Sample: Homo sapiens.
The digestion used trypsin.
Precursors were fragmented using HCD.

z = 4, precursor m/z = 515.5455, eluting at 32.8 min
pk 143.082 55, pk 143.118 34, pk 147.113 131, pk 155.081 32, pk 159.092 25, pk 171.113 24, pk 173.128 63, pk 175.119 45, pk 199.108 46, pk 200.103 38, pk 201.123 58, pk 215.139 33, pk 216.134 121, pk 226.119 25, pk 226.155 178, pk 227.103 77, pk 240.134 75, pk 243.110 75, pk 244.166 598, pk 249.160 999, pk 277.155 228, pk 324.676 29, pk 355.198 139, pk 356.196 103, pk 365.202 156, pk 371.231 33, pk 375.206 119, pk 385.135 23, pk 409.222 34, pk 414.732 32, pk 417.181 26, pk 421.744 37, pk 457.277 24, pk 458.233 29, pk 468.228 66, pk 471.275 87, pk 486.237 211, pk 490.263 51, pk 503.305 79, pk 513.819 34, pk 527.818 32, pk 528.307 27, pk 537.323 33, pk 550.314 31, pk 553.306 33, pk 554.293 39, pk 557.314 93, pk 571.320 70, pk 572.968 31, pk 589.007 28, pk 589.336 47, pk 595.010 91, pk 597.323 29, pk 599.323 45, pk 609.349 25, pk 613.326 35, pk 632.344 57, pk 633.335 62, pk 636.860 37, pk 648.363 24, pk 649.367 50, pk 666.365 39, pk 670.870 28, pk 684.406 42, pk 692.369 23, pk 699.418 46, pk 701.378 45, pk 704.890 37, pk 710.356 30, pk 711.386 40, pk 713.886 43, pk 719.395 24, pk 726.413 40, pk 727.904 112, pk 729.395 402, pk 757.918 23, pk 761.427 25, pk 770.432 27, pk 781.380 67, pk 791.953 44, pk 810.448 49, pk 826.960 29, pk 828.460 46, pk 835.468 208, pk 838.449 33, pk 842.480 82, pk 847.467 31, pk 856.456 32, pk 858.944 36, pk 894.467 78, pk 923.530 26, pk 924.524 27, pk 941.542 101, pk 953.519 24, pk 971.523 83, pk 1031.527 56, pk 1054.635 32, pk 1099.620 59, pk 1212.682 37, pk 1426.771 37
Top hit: LYLSKNQLKELPEKMPK
Match confidence: almost certain, 99%
Mods: none | Chemical formula: C94H159N23O26S | Theoretical neutral mass: 2058.1547 Da | Bond coverage: 15 of 16 | Neutral mass: 2058.153 Da | Order not fixed by the main ion series: N6-Q7
Labelled peaks:
147.113: y1
244.166: y2
375.206: y3
503.305: y4
632.344: y5
729.395: y6
365.202: y6^2
842.480: y7
421.744: y7^2
971.523: y8
1099.620: y9
550.314: y9^2
727.904: y12^2
791.953: y13^2
528.307: y13^3
835.468: y14^2
557.314: y14^3
595.010: y15^3
649.367: y16^3
277.155: b2
847.467: b7
609.349: b10^2
226.155: y2-H2O
711.386: y6-H2O
356.196: y6-H2O^2
953.519: y8-H2O
826.960: y14-NH3^2
770.432: b13-NH3^2
249.160: a2
173.128: LS-CO internal
199.108: PE-CO internal
201.123: LS internal
216.134: SK internal
227.103: PE internal
243.110: NQ internal
355.198: PEK internal
371.231: LKE internal
458.233: SKNQ internal
486.237: PEKM internal